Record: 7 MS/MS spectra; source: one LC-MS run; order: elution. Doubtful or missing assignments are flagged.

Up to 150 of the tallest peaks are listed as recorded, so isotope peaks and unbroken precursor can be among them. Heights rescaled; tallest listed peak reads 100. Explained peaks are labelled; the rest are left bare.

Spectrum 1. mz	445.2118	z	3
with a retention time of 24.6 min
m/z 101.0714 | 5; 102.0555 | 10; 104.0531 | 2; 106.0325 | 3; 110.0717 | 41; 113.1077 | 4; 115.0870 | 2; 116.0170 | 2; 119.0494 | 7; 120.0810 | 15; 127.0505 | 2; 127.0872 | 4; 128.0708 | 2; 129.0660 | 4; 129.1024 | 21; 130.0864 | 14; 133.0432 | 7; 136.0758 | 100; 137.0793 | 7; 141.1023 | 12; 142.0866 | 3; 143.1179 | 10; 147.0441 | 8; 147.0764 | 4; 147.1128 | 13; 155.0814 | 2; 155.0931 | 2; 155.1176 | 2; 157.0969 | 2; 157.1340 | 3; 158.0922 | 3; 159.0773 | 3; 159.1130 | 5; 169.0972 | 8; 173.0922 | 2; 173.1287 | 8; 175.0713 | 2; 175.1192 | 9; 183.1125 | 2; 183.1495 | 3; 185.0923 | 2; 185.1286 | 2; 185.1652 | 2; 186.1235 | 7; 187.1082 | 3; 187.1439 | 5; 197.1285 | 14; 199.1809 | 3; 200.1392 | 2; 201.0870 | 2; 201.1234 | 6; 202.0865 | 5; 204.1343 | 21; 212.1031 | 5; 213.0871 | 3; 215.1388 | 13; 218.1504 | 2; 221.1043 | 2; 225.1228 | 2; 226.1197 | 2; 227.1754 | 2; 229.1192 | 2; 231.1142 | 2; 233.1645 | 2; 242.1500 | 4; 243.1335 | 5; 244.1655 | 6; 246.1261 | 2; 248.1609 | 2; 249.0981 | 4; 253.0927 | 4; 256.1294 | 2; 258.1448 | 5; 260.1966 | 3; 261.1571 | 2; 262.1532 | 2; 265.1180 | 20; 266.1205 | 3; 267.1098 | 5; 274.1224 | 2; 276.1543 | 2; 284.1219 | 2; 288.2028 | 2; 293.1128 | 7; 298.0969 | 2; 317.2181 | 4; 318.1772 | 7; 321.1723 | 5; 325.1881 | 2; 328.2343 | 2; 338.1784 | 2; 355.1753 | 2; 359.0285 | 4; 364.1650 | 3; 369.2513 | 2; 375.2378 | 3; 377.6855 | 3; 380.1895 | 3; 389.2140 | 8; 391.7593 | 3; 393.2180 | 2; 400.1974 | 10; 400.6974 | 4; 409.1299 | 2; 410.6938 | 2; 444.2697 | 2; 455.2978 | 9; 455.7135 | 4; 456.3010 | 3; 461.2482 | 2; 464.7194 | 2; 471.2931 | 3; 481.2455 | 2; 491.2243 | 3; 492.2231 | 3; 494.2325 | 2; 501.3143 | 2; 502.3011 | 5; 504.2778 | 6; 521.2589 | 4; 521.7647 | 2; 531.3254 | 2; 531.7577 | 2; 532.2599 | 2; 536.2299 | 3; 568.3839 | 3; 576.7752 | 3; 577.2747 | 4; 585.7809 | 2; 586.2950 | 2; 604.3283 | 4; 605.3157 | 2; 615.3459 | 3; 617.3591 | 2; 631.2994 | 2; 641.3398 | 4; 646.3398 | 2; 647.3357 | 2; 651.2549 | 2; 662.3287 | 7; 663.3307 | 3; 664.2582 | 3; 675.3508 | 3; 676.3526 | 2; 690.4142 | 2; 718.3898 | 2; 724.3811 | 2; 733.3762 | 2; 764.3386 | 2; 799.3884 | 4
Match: not identified

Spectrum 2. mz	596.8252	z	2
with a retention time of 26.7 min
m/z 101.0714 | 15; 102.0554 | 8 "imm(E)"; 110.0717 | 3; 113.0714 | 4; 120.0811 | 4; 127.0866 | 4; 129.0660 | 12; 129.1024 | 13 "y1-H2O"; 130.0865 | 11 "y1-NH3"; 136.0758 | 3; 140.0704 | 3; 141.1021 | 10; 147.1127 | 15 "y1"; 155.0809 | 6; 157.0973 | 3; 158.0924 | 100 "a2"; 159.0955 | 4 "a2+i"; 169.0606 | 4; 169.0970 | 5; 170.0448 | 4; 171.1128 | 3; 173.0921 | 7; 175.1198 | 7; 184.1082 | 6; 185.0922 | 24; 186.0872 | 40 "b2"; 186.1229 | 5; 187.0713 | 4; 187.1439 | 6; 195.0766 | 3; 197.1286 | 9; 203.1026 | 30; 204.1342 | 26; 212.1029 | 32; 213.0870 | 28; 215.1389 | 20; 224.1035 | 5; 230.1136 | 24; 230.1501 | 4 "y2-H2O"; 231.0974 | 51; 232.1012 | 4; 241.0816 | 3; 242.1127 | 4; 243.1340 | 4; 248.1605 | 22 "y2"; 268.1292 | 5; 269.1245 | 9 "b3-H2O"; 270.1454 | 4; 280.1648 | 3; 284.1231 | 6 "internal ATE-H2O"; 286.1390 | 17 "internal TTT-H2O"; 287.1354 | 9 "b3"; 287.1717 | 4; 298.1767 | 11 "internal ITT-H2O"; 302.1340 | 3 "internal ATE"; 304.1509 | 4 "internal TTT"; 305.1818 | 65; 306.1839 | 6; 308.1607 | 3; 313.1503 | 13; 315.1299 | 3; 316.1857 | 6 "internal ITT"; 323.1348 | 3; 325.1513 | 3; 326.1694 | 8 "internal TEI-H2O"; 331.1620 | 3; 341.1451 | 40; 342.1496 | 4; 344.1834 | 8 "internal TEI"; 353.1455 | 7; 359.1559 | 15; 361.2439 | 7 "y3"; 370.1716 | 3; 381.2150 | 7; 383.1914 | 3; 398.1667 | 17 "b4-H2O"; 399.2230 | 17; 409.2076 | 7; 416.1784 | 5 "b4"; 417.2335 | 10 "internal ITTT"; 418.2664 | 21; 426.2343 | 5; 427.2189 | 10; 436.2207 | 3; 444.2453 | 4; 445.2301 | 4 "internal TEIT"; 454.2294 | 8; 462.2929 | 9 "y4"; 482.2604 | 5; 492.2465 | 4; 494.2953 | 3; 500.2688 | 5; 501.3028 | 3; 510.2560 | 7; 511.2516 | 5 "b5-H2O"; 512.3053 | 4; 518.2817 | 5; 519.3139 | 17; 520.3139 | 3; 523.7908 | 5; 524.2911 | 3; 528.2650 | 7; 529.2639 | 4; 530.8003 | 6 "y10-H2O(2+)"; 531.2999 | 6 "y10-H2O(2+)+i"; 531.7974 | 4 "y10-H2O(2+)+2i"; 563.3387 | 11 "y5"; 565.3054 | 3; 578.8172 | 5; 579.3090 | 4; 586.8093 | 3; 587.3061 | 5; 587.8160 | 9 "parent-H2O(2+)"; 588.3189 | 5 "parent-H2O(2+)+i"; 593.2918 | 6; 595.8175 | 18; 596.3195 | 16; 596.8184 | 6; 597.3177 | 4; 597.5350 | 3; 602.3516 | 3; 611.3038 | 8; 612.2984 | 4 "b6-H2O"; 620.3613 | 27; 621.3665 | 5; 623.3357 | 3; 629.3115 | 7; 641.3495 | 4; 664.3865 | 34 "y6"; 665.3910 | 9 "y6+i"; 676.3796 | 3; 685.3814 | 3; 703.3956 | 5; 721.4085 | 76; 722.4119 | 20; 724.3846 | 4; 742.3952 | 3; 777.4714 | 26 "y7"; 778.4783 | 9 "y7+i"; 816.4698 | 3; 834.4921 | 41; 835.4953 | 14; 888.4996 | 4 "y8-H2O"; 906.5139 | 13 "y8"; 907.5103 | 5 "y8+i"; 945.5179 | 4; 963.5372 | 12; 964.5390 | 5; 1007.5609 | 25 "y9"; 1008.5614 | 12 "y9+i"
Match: (+57.02)-GATEITTTITK
How sure: 35%
Alternatives: none

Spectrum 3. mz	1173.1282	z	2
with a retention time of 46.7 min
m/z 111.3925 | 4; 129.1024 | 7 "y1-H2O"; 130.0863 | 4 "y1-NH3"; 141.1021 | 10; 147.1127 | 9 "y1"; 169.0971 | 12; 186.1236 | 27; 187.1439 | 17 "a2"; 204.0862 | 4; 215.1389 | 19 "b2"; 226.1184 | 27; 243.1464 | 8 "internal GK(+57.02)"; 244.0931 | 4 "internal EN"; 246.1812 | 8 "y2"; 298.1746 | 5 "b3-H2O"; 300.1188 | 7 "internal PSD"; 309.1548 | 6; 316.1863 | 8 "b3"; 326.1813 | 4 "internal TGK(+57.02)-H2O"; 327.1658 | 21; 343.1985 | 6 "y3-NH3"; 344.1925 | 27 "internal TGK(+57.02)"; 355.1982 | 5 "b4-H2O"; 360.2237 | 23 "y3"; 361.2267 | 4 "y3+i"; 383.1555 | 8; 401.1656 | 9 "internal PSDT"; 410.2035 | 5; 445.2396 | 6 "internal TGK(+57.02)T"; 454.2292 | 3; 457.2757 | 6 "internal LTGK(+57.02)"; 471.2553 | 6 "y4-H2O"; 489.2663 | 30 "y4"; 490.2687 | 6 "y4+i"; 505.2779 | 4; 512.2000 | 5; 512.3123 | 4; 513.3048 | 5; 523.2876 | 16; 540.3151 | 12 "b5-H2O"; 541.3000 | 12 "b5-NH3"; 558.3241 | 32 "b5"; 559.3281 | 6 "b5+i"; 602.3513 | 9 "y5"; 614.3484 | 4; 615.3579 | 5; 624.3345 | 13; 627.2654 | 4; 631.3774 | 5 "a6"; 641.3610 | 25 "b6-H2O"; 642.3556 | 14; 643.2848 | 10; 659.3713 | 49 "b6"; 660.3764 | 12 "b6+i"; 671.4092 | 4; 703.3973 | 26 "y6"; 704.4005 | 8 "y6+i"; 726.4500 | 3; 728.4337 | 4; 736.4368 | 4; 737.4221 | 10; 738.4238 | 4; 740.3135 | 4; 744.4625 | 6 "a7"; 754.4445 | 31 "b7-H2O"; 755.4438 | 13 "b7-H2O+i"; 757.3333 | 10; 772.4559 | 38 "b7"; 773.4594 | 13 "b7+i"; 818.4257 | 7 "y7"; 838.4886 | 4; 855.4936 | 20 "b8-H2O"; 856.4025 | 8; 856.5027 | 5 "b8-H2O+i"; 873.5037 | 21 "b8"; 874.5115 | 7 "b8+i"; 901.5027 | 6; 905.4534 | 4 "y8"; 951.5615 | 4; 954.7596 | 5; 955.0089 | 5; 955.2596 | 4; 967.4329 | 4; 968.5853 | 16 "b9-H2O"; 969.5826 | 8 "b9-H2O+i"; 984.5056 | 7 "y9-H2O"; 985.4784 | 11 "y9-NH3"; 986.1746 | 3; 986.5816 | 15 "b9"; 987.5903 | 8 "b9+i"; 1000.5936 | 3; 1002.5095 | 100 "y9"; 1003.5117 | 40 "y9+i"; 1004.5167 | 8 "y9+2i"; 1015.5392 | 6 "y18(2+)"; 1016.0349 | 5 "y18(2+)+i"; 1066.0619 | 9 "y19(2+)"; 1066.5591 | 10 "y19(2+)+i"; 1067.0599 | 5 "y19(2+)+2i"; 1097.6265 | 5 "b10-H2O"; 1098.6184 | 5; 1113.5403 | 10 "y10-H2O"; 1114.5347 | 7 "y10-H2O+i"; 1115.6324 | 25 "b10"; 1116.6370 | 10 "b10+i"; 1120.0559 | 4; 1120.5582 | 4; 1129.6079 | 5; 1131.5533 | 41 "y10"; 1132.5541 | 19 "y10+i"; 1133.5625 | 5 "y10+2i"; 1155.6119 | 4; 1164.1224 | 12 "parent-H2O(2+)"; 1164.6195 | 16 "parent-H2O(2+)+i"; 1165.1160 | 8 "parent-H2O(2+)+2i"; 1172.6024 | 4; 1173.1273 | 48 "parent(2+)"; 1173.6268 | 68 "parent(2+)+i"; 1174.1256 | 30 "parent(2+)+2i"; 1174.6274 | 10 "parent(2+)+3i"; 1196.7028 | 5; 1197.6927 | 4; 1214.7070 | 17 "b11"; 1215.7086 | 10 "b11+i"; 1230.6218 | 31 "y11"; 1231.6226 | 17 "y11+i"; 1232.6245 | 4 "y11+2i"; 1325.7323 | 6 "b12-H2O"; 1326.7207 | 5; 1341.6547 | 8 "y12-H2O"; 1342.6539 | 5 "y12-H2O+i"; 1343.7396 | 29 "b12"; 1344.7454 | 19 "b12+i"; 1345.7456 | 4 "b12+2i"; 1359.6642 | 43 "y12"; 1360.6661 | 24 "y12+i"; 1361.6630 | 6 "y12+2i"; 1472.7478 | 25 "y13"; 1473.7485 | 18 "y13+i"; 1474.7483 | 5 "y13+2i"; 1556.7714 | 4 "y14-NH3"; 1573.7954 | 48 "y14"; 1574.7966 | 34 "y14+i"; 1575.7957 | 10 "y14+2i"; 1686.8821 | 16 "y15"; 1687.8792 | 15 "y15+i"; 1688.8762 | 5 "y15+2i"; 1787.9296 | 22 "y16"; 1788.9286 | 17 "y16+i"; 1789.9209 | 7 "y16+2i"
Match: TLTGK(+57.02)TITLEVEPSDTIENVK
How sure: 75%
Alternatives: none

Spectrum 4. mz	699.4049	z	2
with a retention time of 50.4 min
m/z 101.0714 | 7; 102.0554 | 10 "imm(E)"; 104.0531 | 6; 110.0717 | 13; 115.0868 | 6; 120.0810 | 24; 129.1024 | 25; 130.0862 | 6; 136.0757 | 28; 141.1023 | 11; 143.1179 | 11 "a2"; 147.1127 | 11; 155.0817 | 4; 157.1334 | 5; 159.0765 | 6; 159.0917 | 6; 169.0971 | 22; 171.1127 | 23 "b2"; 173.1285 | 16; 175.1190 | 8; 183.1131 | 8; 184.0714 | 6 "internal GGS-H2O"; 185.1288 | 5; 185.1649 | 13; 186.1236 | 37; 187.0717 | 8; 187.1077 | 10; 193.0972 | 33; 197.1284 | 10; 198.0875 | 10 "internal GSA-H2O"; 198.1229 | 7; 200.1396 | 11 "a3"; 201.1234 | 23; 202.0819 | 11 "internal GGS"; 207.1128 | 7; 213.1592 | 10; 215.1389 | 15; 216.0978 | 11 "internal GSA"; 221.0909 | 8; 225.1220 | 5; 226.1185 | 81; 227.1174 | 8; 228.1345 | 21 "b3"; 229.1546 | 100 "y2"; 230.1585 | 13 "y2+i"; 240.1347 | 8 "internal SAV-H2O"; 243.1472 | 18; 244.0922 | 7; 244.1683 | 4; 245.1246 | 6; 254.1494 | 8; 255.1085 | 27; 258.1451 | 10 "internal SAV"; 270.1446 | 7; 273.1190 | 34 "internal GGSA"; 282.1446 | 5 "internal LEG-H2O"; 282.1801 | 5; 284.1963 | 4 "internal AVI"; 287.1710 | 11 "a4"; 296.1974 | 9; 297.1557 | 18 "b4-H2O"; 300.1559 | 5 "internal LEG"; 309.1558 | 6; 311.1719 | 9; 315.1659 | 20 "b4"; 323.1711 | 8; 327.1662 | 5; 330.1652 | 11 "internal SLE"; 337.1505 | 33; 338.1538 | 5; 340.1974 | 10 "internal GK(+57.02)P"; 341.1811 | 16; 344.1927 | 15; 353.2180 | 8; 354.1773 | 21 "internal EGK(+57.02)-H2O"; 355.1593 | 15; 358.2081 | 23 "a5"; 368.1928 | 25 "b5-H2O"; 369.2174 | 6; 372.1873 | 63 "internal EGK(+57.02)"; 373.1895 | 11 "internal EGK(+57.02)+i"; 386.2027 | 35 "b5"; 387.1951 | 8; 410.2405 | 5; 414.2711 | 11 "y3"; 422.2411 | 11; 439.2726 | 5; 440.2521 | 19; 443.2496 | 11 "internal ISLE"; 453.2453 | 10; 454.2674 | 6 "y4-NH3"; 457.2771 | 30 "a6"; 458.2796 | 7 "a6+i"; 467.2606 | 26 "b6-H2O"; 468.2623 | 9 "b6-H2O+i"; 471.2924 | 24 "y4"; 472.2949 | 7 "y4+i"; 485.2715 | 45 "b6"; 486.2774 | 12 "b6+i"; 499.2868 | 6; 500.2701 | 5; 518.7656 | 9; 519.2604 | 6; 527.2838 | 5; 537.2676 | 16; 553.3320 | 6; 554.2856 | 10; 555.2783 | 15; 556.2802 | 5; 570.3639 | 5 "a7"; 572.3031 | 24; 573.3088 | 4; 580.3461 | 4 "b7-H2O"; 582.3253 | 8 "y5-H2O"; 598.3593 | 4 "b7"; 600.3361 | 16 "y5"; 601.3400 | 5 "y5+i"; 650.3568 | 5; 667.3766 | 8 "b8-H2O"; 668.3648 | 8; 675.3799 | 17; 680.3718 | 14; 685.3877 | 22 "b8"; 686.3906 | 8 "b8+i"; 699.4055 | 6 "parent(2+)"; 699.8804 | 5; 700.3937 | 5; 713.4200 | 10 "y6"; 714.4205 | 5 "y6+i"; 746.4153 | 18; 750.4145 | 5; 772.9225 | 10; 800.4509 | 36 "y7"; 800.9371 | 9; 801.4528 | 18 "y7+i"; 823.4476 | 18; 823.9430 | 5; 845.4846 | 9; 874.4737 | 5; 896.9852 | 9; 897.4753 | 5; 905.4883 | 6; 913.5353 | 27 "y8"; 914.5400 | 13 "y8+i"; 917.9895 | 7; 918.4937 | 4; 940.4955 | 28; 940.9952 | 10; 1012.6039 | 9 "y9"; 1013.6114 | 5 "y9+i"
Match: LGGSAVISLEGK(+57.02)PL
How sure: 75%
Alternatives: none

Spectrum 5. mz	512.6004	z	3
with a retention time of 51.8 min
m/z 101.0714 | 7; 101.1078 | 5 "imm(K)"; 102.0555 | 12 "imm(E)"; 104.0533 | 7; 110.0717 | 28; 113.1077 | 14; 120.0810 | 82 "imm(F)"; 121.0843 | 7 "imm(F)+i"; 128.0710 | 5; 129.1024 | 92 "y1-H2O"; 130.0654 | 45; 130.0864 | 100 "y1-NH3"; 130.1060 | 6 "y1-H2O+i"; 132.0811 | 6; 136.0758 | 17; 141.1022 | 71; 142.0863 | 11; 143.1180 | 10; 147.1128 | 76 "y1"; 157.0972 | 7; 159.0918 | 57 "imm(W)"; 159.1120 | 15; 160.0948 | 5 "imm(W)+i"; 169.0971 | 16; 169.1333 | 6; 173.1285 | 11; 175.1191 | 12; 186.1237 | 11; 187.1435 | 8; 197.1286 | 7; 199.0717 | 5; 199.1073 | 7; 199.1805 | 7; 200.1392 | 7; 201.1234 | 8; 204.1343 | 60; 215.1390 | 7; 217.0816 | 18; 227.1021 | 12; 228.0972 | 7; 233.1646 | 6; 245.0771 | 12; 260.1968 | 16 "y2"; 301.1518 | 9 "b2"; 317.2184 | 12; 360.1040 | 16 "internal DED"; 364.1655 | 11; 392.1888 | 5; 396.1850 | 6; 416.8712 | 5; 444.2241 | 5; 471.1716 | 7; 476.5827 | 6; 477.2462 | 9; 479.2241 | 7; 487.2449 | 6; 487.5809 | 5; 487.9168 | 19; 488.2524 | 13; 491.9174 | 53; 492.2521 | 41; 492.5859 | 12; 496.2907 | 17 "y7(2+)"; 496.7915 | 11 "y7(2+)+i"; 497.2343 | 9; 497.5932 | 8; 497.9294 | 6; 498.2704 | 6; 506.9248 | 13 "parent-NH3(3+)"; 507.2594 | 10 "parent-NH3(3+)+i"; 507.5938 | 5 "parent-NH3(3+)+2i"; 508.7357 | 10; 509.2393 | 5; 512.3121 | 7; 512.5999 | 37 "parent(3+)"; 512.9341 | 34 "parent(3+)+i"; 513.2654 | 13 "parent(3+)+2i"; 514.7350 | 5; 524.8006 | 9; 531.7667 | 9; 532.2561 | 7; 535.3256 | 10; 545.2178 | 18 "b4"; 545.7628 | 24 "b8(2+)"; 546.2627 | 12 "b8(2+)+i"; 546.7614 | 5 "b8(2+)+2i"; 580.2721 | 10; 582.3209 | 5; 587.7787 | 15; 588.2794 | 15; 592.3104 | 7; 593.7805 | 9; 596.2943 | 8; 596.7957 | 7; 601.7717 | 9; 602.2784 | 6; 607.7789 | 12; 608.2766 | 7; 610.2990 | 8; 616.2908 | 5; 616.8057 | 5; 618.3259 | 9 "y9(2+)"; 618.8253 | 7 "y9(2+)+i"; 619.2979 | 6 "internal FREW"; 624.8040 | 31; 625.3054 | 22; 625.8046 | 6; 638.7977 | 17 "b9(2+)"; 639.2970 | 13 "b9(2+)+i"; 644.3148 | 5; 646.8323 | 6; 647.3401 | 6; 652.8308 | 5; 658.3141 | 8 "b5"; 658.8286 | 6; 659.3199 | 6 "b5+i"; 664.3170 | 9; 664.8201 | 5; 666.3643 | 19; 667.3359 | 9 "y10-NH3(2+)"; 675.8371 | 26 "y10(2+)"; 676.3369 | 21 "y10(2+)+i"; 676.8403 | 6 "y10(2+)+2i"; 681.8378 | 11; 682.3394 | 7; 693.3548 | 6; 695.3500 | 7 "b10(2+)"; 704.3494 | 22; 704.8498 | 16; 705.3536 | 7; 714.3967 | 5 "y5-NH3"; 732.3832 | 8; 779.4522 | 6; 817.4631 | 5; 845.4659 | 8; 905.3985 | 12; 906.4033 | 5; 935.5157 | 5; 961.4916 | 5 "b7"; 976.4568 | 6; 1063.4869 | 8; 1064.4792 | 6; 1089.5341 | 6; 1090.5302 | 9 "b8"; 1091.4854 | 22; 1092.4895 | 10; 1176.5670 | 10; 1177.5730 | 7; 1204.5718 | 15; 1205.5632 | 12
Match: K(+57.02)DEDLFREWLK
How sure: 50%
Alternatives: (+57.02)-KDEDLFREWLK (confidence 20%)

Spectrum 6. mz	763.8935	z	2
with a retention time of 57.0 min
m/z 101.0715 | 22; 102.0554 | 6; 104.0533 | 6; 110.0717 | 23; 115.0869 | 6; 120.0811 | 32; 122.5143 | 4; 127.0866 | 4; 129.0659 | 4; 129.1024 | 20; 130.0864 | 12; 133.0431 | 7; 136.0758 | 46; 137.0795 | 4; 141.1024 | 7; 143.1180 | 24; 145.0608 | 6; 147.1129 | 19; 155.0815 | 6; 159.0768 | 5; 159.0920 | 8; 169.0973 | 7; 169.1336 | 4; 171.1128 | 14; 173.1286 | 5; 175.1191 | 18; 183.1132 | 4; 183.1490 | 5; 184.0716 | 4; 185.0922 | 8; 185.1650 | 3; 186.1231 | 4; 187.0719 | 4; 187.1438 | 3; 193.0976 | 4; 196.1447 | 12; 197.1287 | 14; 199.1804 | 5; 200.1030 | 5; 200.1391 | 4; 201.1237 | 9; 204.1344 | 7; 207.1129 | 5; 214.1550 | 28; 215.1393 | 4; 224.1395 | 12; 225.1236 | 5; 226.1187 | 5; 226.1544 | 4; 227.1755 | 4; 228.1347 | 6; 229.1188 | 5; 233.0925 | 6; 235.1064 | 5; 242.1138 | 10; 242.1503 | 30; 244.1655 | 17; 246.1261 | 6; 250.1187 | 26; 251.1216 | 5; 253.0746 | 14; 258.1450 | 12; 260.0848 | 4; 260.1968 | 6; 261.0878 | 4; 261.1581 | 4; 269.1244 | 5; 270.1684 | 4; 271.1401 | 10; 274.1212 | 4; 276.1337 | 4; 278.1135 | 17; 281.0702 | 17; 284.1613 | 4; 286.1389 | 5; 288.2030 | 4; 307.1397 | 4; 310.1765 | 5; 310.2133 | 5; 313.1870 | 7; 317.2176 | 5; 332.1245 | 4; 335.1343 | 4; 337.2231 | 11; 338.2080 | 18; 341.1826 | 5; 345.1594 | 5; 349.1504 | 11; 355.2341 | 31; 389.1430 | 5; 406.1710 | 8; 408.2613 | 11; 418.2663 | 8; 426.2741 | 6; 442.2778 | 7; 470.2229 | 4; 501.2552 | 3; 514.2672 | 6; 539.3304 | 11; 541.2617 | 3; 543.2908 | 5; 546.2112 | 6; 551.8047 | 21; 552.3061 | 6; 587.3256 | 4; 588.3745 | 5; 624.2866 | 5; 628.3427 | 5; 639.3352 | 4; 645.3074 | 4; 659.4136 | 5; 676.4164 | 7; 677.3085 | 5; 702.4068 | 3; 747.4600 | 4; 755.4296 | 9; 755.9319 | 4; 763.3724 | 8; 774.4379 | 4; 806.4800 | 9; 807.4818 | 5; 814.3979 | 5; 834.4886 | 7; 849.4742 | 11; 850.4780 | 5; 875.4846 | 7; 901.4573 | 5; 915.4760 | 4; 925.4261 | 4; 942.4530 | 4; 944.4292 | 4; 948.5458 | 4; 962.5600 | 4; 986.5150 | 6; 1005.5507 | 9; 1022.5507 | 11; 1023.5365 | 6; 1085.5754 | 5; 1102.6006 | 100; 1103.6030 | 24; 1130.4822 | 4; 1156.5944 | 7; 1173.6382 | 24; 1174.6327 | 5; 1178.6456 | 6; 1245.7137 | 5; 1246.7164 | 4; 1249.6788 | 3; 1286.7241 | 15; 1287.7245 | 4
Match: not identified

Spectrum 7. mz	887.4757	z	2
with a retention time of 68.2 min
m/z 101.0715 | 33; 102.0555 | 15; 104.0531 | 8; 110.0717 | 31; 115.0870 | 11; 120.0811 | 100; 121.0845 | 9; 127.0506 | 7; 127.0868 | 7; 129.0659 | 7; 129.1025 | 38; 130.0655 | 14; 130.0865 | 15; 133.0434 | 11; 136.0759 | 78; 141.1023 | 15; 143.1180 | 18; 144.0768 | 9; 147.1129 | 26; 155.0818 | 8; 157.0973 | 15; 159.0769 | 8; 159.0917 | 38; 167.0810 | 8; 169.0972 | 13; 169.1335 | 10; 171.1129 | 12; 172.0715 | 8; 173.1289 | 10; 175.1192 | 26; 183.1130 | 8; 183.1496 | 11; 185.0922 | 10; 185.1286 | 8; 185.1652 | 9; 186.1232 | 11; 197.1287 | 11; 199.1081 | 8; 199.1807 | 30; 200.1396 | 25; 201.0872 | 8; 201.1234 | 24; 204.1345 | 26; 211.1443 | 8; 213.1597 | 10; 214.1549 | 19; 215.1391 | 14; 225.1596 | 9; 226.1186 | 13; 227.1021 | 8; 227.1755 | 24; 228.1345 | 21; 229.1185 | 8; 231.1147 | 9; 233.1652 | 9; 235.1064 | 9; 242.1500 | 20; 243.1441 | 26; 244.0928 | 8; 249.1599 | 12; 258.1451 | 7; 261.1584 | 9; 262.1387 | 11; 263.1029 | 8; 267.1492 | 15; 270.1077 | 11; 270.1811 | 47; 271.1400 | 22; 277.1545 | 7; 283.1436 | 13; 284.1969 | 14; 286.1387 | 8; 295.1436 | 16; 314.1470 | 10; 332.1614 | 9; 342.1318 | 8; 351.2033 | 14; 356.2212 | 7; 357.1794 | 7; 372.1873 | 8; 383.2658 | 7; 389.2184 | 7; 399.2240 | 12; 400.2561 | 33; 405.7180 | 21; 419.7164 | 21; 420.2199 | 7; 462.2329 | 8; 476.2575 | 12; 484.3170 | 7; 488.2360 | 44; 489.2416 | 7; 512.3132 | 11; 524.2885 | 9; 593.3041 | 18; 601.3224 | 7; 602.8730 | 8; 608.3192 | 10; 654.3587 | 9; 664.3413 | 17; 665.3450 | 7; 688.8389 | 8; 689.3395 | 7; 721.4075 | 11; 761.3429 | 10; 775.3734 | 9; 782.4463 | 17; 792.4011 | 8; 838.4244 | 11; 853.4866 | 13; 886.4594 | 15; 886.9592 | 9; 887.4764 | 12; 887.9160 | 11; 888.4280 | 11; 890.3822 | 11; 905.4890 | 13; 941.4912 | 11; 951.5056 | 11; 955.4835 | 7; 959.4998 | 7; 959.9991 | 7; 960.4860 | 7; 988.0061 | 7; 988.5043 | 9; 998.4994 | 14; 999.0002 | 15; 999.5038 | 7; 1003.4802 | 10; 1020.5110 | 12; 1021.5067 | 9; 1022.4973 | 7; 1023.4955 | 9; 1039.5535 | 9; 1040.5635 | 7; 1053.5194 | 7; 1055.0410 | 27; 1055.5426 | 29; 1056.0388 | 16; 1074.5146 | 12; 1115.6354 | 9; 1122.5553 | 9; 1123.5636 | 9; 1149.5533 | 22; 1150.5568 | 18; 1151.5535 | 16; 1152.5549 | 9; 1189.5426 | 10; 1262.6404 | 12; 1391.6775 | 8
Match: unassigned

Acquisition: The study covers Homo sapiens and Mus musculus. Sample conditions: strain: 4T1 (breast cancer cell line); material: exosomes from cell culture supernatant; extract: sequential ultracentrifugation, tryptic digest. Digestion was done with trypsin. Peptide fragmentation: HCD.